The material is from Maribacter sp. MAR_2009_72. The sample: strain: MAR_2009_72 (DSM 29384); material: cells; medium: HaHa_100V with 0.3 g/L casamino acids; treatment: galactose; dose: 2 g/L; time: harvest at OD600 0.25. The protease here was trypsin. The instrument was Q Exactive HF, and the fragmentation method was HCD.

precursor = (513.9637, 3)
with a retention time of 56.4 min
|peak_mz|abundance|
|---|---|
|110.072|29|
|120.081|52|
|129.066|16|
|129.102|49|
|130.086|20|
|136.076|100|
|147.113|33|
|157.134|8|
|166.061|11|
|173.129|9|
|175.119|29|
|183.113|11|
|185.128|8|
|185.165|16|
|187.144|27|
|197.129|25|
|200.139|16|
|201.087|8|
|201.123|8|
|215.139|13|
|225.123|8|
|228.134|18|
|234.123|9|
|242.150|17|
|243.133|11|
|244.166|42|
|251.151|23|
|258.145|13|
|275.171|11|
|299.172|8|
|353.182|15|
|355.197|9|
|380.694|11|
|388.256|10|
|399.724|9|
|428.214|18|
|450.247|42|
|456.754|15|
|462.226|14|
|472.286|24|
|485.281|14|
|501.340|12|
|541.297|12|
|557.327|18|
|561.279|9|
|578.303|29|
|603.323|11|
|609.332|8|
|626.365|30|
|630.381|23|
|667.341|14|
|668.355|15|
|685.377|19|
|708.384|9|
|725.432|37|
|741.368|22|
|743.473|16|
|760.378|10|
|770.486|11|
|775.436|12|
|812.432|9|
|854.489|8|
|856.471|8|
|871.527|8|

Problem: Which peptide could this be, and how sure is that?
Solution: VQAELQQLELLQK, 99%

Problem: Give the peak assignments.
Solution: 147.11 y1, 275.17 y2, 388.26 y3, 501.34 y4, 630.38 y5, 743.47 y6, 871.53 y7, 228.13 b2, 299.17 b3, 428.21 b4, 541.30 b5, 129.10 y1-H2O, 130.09 y1-NH3, 258.15 y2-NH3, 200.14 a2

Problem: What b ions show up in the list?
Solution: b2, b3, b4 and b5.

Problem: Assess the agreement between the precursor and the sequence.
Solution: Since the calculated m/z is 513.9629, the error works out to +1.6 ppm.

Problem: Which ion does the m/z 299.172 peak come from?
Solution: m/z 299.172 represents b3, namely the first 3 residues (VQA), charge 1+.

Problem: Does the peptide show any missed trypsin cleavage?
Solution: None present.